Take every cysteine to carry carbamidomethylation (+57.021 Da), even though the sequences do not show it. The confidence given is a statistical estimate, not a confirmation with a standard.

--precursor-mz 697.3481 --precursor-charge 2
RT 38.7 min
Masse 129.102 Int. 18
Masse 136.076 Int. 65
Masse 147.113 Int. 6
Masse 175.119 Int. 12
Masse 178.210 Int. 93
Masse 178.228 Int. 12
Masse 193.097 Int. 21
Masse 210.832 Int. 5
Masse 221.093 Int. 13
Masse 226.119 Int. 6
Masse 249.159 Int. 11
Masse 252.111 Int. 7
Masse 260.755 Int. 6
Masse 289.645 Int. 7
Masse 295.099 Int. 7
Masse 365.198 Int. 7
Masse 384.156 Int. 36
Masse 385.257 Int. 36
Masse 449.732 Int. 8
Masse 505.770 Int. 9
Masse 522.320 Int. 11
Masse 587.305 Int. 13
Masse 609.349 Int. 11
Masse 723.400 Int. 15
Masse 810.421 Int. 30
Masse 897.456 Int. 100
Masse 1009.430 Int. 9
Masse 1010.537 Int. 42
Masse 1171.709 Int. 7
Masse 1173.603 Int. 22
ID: GYYLSSNSHPLR (prob. 99%)
Calculated mass: 1392.6786 Da | Error: +2.2 ppm | Bond coverage: 9 of 11 | Neutral mass: 1392.682 Da | Cleavage: one end was not made by the enzyme
Fragment assignments: 136.076 (imm(Y)) | 175.119 (y1) | 193.097 (a2) | 221.093 (b2) | 384.156 (b3) | 385.257 (y3) | 505.770 (y9 2+) | 522.320 (y4) | 587.305 (y10 2+) | 609.349 (y5) | 723.400 (y6) | 810.421 (y7) | 897.456 (y8) | 1009.430 (b9) | 1010.537 (y9) | 1173.603 (y10)

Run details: The specimen is from Macaca mulatta. The digesting enzyme was trypsin. Precursors were fragmented using HCD; instrument: Orbitrap Fusion Lumos.